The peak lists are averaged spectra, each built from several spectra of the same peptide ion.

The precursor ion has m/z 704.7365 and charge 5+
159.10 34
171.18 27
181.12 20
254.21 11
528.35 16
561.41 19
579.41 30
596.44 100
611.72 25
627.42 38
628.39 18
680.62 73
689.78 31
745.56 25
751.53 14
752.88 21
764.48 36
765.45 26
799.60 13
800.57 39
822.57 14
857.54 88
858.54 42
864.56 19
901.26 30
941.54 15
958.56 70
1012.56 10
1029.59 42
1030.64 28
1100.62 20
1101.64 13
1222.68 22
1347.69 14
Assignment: M(+15.99)AHTAVHVWVGK(+42.01)AGPTPSSEAC(+57.02)SAATGGFPNHTK
Confidence: strong, 90%
Molecular formula: C152H231N45O48S2 | Cleavages seen: 11 of 33 | Stretches of unproven order: M1-A5, V8-G14, P15-A21, C22-S23, G28-F29, P30-K34
Fragment matches:
mz,ion
596.44,y5
857.54,y8
958.56,y9
858.54,y8 M+1
1029.59,y10
800.57,y7
627.42,b6
764.48,b7
159.10,Imm-W
579.41,y5-NH3
1030.64,y10 M+1
752.88,b14(2+)
1100.62,y11
628.39,b6 M+1
528.35,b5
941.54,y9-NH3
1347.69,y13
1101.64,y11 M+1
1012.56,y10-NH3

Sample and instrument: The analysed material came from Zea mays. Fragmentation was carried out by HCD. The fragment scans are low resolution (about ±0.5 m/z).